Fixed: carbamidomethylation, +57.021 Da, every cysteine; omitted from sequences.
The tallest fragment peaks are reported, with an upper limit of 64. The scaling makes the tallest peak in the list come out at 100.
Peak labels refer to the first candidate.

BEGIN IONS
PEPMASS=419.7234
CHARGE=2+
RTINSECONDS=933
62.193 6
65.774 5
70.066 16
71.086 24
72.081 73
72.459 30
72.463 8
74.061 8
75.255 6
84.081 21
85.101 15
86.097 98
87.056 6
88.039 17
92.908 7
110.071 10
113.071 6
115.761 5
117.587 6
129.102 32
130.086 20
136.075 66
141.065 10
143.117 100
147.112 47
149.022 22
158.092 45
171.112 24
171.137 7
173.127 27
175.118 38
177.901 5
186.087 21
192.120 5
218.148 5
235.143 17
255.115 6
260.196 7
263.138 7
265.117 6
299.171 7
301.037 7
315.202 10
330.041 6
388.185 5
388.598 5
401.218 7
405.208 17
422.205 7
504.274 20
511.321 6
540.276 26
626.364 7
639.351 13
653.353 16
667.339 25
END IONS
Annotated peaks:
mz,ion
175.12,y1+ +R
540.28,y4+ +TYT
186.09,b2+ +NA
299.17,b3+ +I
422.21,y3-NH3+
87.06,a1+
158.09,a2+
74.06,imm. T
86.10,imm. L/I
136.08,imm. Y
Sequences that fit:
* NAITYTR, probability 85%
Modified residues: none
Formula: C36H59N11O12
Theoretical neutral mass: 837.4345 Da
Backbone bonds with an ion: 3 of 6
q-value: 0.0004
Source protein: Oxygen sensor histidine kinase NreB (NITMOv2_2678, A0A0K2GDQ6)
Protein positions: 213-219
Protein's organism: Nitrospira moscoviensis

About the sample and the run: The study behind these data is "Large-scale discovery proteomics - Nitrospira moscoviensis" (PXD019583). The sample comes from Nitrospira moscoviensis. Conditions of this sample: run type: fraction series; strain: M-1; genome: NZ_CP011801.1; material: cells; medium: NOB mineral salts medium with nitrite; setting: membrane bioreactor, steady state; extract: soluble protein fraction, high pH reversed-phase fractionated; fraction: high pH fraction 8. The protease used was trypsin. Instrument | Q Exactive.